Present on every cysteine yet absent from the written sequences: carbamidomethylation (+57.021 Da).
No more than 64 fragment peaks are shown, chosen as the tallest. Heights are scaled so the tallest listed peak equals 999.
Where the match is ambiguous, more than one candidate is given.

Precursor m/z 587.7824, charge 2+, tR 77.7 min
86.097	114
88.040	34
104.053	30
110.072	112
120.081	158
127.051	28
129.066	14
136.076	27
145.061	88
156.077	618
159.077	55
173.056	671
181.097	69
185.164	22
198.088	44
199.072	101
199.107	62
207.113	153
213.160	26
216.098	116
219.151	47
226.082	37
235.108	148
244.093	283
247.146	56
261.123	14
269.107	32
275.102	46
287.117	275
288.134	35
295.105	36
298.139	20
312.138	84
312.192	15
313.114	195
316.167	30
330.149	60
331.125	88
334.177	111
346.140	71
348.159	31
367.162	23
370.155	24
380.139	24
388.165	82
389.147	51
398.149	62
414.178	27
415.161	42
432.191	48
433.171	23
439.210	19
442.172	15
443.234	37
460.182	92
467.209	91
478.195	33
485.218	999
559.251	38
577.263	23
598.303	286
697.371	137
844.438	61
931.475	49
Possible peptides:
#1 DGASFVIPTMH, firm, 99%
Chemical formula: C52H79N13O16S
Observed mass: 1173.550 Da
Order taken from the database: D1-G2
Marked peaks: immonium L/I = 86.097, a1 = 88.040, immonium M = 104.053, immonium H = 110.072, immonium F = 120.081, GA internal = 129.066, a2 = 145.061, y1 = 156.077, AS internal = 159.077, b2 = 173.056, PT-H2O internal = 181.097, VI-CO internal = 185.164, PT internal = 199.107, SF-CO internal = 207.113, VI internal = 213.160, a3 = 216.098, FV-CO internal = 219.151, b3-H2O = 226.082, SF internal = 235.108, b3 = 244.093, FV internal = 247.146, y2-H2O = 269.107, y2 = 287.117, PTM-H2O internal = 312.138, IPT internal = 312.192, b4-H2O = 313.114, SFV-H2O internal = 316.167, PTM internal = 330.149, b4 = 331.125, SFV internal = 334.177, y3-H2O = 370.155, y3 = 388.165, IPTM internal = 443.234, b5-H2O = 460.182, y4-H2O = 467.209, b5 = 478.195, y4 = 485.218, b6-H2O = 559.251, b6 = 577.263, y5 = 598.303, y6 = 697.371, y7 = 844.438, y8 = 931.475

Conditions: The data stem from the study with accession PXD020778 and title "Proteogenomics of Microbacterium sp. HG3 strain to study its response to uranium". The sample was sourced from Microbacterium sp. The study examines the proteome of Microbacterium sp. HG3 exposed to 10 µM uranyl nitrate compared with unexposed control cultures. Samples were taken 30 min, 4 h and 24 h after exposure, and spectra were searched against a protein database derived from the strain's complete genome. Recorded for this sample: strain: HG3. The digest was prepared with trypsin. The instrument used was Q Exactive HF.